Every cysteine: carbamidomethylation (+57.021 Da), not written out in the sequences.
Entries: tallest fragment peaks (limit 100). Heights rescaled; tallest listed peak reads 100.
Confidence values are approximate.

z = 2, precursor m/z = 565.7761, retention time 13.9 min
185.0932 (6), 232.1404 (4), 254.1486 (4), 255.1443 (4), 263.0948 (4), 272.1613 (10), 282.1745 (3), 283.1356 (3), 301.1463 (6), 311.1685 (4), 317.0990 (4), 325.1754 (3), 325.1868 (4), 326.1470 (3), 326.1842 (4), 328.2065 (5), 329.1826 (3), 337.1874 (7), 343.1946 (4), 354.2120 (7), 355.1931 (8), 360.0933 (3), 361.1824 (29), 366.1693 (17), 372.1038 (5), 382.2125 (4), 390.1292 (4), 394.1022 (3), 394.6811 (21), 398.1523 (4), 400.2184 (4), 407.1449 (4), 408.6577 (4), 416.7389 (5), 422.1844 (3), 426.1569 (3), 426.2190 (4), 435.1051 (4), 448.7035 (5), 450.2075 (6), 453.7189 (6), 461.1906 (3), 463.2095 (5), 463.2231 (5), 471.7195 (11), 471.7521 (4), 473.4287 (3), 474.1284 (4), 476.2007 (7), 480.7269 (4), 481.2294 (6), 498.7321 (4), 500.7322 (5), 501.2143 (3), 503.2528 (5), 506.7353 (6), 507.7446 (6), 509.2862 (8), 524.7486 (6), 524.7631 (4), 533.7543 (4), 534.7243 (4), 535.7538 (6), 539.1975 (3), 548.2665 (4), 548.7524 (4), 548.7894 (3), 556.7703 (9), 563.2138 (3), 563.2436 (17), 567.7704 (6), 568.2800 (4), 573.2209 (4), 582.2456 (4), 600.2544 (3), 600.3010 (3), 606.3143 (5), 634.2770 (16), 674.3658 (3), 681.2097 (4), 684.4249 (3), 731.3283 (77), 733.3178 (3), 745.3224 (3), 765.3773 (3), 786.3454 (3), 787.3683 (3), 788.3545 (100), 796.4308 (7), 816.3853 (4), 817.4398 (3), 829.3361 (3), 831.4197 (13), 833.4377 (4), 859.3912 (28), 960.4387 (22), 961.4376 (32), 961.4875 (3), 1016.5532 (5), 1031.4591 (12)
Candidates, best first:
  VATAGPASDGER | 0.99
Chemical formula: C45H75N15O19
Monoisotopic mass: 1129.5364 Da
Precursor mass error: +1.1 ppm
Share of listed intensity explained: 51%
Bonds covered: 9 of 11
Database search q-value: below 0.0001
Observed mass: 1129.538 Da
Residues the ladder does not order: G10-R12
Fragment ions:
mz,ion
361.1824,y3+
476.2007,y4+
563.2436,y5+
634.2770,y6+
731.3283,y7+
366.1693,y7++
788.3545,y8+
394.6811,y8++
859.3912,y9+
960.4387,y10+
480.7269,y10++
1031.4591,y11+
272.1613,b3+
343.1946,b4+
400.2184,b5+
471.7195,y10-H2O++
254.1486,b3-H2O+
325.1868,b4-H2O+
382.2125,b5-H2O+
556.7703,p-H2O++

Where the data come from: Sample: Caulobacter vibrioides NA1000. Proteins were subjected to digestion with trypsin. Measured on timsTOF Pro.